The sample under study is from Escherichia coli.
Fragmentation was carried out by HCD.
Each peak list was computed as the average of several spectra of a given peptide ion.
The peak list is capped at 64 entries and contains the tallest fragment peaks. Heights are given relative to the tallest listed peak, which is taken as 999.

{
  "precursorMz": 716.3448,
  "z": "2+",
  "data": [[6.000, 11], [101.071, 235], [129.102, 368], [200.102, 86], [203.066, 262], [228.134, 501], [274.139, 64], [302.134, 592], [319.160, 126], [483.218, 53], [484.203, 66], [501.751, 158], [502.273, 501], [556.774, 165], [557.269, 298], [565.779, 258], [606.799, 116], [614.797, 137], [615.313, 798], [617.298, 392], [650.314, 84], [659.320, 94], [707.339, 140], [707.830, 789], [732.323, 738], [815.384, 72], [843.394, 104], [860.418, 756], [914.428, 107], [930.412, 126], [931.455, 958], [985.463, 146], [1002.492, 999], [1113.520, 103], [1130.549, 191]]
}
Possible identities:
#1 SDVQAAKDDAARAN (firm)
Mods: none | Elemental formula: C56H94N20O24 | Monoisotopic mass: 1430.6750 Da | Share of listed intensity explained: 94% | Cleavages seen: 10 of 13 | Protein's organism: Escherichia coli | Order taken from the database: S1-D2, A10-R12
Labelled peaks: 502.273 is y5, 617.298 is y6, 732.323 is y7, 860.418 is y8, 931.455 is y9, 1002.492 is y10, 501.751 is y10 2+, 1130.549 is y11, 565.779 is y11 2+, 615.313 is y12 2+, 203.066 is b2, 302.134 is b3, 815.384 is b8, 930.412 is b9, 614.797 is b12 2+, 650.314 is b13 2+, 843.394 is y8-NH3, 914.428 is y9-NH3, 985.463 is y10-NH3, 1113.520 is y11-NH3, 556.774 is y11-H2O 2+, 557.269 is y11-NH3 2+, 606.799 is y12-NH3 2+, 483.218 is b5-H2O, 484.203 is b5-NH3, 274.139 is a3, 707.339 is precursor-H2O 2+, 707.830 is precursor-NH3 2+, 200.102 is internal QA, 228.134 is internal VQ, 101.071 is immonium Q